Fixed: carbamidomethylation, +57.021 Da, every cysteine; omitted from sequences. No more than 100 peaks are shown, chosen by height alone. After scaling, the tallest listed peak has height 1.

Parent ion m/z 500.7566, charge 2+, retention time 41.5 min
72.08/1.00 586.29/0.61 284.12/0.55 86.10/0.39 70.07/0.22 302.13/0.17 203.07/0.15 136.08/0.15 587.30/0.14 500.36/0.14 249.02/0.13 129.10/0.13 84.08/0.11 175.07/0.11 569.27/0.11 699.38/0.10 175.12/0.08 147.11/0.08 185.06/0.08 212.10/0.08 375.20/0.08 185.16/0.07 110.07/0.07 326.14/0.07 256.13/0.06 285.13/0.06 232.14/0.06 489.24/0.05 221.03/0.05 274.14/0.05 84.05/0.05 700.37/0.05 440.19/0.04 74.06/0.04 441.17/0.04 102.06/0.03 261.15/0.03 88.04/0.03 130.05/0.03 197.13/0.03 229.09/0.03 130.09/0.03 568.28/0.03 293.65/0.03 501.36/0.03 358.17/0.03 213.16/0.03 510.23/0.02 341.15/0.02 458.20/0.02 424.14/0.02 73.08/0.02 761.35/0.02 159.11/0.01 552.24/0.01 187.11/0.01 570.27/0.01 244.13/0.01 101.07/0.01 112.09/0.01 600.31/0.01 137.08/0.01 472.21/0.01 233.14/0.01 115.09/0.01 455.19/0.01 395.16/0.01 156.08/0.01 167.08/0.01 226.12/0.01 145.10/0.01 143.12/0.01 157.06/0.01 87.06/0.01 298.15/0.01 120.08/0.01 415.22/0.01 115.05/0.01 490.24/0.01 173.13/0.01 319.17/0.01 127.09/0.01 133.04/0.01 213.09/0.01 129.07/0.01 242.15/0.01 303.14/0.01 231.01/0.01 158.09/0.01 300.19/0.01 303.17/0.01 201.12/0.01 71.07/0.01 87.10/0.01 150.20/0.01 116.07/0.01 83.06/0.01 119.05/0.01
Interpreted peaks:
- y1, 147.11
- y2, 261.15
- y3, 375.20
- y4, 489.24
- y5, 586.29
- y5 2+, 293.65
- y6, 699.38
- b2, 203.07
- b3, 302.13
- b4, 415.22
- y1-H2O, 129.10
- y1-NH3, 130.09
- y2-NH3, 244.13
- y3-NH3, 358.17
- y4-NH3, 472.21
- y5-NH3, 569.27
- b2-H2O, 185.06
- b3-H2O, 284.12
- a1, 88.04
- a2, 175.07
- a3, 274.14
- internal-SV-CO, 159.11
- internal-VI-CO, 185.16
- internal-SV, 187.11
- internal-PN, 212.10
- internal-VI, 213.16
- internal-NN, 229.09
- internal-SVI, 300.19
- internal-PNN, 326.14
- internal-PNNN, 440.19
- Imm-P, 70.07
- Imm-V, 72.08
- Imm-K-NH3, 84.08
- Imm-L/I, 86.10
- Imm-N, 87.06
- Imm-P 13C, 71.07
- Imm-V 13C, 73.08
- Imm-L/I 13C, 87.10
- b3-H2O 13C, 285.13
- b3 13C, 303.14
- y4 13C, 490.24
- y5-NH3 13C, 570.27
- y5 13C, 587.30
- y6 13C, 700.37
Interpretation: DSVIPNNNK
Confidence: near certain
Modifications: none
Intensity explained: 77%
Bond coverage: 7 of 8
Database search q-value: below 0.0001
Organism: Glycine max
Neutral mass: 999.499 Da
Residues the ladder does not order: D1-S2

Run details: Taxonomy: Glycine max. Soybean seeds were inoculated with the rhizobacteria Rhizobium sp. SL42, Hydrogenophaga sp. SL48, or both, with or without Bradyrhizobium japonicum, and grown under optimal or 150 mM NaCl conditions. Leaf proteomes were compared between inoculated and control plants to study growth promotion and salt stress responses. Proteins were cut into peptides with trypsin. The mass spectrometer was Q Exactive HF.